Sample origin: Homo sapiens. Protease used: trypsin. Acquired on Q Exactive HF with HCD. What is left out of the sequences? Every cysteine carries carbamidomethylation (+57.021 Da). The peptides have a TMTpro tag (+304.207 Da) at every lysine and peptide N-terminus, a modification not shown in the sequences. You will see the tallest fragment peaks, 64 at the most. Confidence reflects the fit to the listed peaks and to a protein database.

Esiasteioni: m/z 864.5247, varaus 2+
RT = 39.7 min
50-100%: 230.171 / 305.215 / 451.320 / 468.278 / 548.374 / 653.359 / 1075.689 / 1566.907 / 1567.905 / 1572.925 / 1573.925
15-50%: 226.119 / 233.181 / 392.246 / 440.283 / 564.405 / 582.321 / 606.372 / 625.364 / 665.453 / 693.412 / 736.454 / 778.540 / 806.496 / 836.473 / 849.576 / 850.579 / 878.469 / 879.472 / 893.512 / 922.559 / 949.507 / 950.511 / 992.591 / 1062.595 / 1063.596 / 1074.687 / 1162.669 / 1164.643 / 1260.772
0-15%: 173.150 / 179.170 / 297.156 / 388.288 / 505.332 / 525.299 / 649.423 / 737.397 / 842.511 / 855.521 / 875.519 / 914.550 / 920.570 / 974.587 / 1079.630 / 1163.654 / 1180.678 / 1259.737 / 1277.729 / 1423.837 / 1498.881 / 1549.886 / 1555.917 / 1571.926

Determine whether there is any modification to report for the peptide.
No, none to report.

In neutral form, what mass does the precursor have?
1727.035 Da, which is the difference m/z − 1.00728 multiplied by 2.

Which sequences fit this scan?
{"SLTSLSVSTPK": 0.99}

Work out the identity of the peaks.
tag ion = 305.215, b1 = 392.246, y1 = 451.320, b2 = 505.332, y2 = 548.374, y3 = 649.423, b4 = 693.412, y4 = 736.454, b5 = 806.496, precursor-H2O++ = 855.521, b6-H2O = 875.519, y6 = 922.559, b7-H2O = 974.587, b7 = 992.591, b8 = 1079.630, b9-H2O = 1162.669, b9 = 1180.678, b10 = 1277.729

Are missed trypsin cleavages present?
None.

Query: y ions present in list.
y1, y2, y3, y4 and y6.

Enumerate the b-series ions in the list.
b1, b2, b4, b5, b7, b8, b9 and b10.

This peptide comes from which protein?
SCY1-like protein 2 (SCYL2, Q6P3W7), residues 729 to 739.